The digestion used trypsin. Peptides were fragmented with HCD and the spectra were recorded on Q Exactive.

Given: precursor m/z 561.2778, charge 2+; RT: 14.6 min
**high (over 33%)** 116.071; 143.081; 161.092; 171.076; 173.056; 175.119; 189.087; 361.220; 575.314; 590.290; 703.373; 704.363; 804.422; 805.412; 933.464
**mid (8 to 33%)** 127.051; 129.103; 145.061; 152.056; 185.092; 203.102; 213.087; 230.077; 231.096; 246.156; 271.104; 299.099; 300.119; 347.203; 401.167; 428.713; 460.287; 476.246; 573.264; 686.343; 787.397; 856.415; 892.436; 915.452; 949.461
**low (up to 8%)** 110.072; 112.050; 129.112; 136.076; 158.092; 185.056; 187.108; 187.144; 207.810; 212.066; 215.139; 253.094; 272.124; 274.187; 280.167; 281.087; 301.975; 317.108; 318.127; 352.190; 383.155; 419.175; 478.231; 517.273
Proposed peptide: STETLNDSVR
Match confidence: 0.99
Alternatives: nothing close
PTMs: none
Intensity explained: 59%
Bond coverage: 8 of 9
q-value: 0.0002
Annotated peaks:
mz,ion
129.112,imm. R
158.092,y1-NH3
161.092,a2
171.076,b2-H2O
175.119,y1
187.108,internal SV
187.144,internal TL-CO
189.087,b2
203.102,internal TE-CO
213.087,internal TE-H2O
215.139,internal TL
230.077,internal ND
231.096,internal TE
274.187,y2
299.099,internal NDS-H2O
300.119,b3-H2O
317.108,internal NDS
318.127,b3
352.190,y6++
361.220,y3
401.167,b4-H2O
419.175,b4
476.246,y4
573.264,y5-NH3
590.290,y5
686.343,y6-NH3
703.373,y6
787.397,y7-NH3
804.422,y7
915.452,y8-H2O
933.464,y8